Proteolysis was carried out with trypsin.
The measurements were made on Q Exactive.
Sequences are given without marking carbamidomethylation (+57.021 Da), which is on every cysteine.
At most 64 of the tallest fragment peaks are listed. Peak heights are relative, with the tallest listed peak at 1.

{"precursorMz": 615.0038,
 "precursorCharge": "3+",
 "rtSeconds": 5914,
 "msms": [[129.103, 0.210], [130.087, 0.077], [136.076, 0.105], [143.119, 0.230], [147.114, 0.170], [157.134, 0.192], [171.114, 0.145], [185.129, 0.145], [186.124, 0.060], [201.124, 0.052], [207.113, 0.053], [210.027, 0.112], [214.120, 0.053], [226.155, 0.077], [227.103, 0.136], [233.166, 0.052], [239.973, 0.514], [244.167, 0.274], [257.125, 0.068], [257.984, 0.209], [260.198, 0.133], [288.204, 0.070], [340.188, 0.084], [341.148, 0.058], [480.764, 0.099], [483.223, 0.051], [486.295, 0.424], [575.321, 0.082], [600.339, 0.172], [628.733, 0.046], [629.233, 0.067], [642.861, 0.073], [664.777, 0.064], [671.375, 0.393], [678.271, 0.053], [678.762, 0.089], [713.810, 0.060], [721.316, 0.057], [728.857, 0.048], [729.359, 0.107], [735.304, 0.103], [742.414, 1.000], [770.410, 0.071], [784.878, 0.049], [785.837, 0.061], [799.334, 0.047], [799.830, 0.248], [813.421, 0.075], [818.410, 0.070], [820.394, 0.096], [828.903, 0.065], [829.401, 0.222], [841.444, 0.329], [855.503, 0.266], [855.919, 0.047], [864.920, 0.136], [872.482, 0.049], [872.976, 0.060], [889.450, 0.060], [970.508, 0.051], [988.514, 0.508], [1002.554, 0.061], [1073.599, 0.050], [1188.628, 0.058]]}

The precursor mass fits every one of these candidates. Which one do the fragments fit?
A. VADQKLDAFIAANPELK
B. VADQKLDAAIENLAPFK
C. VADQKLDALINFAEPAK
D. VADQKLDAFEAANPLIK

Option A. Per candidate, the matched b and y ions number 13 for A, 8 for B, 9 for C and 11 for D.

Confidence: very high, 99%
Fragment ions:
129.10,y(1)-H2O
130.09,y(1)-NH3
143.12,a(2)
147.11,y(1)
157.13,int IA-CO
171.11,b(2)
185.13,int IA
227.10,int PE
257.13,int AAN
260.20,y(2)
340.19,int PEL
341.15,int NPE
486.30,y(4)
600.34,y(5)
671.38,y(6)
742.41,y(7)
770.41,b(7)
841.44,b(8)
855.50,y(8)
970.51,b(9)-H2O
988.51,b(9)
1073.60,y(10)
1188.63,y(11)